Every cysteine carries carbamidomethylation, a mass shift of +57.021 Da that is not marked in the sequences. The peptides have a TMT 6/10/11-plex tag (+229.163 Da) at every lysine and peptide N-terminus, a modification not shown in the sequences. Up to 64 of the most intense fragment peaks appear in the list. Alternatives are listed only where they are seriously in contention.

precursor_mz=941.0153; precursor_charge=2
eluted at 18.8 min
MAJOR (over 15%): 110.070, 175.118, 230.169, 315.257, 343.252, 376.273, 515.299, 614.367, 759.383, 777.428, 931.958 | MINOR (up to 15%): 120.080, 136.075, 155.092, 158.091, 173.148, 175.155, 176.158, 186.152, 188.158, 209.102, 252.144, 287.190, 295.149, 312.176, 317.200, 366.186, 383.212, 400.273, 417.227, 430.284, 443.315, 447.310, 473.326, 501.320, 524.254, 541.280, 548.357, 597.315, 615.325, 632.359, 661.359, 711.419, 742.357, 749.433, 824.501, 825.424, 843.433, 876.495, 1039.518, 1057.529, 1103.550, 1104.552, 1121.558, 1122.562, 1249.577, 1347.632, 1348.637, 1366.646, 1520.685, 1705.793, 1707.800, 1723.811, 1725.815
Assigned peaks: nothing assigned
Leading candidate: none found
Observed mass: 1880.016 Da

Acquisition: Peptides were generated by digestion with trypsin. The method of fragmentation was HCD.